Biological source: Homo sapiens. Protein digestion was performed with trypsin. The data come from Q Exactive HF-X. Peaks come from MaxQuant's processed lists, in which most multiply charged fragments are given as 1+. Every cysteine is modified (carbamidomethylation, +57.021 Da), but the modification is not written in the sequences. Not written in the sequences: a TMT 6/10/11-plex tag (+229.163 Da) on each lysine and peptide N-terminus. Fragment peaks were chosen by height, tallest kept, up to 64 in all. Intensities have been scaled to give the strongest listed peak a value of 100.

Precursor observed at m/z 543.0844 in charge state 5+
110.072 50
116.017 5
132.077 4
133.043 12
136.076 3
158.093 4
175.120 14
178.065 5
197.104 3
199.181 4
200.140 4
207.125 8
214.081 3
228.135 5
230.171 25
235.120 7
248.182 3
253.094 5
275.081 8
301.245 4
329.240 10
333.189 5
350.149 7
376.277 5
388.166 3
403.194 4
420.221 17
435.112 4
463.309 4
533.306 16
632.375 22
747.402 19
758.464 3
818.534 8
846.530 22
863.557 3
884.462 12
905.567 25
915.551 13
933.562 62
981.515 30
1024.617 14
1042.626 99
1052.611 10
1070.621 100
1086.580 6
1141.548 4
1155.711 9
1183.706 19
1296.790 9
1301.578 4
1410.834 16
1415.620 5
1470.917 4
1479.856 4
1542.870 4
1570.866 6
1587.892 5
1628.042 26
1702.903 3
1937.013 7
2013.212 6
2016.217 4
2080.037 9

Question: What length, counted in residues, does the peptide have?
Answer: Residue count: 19.

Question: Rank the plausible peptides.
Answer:
1. VCKSHLLNCCPHDVLSGTR - 0.99

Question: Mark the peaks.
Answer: y(1) (175.12), y(3) (333.19), y(4) (420.22), y(5) (533.31), y(6) (632.38), y(7) (747.40), y(8) (884.46), y(9) (981.52), y(10) (1141.55), y(11) (1301.58), y(12) (1415.62), b(1) (329.24), b(3) (846.53), b(4) (933.56), b(5) (1070.62), b(6) (1183.71), b(7) (1296.79), b(8) (1410.83), b(9) (1570.87), b(13) (2080.04), y(1)-NH3 (158.09), y(4)-NH3 (403.19), b(4)-H2O (915.55), b(5)-H2O (1052.61), a(1) (301.25), a(3) (818.53), a(4) (905.57), a(5) (1042.63), a(6) (1155.71), a(9) (1542.87), int. LN-CO (200.14), int. PH-CO (207.13), int. LN (228.14), int. PH (235.12), int. HD (253.09), int. NC (275.08), int. PHD (350.15), int. LNC (388.17), int. NCC (435.11), imm(H) (110.07), imm(C(cam)) (133.04), tag ion (230.17)

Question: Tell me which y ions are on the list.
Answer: y1, y3, y4, y5, y6, y7, y8, y9, y10, y11 and y12.

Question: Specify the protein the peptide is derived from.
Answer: Putative RNA-binding protein Luc7-like 2 (LUC7L2, Q9Y383), residues 35 to 53.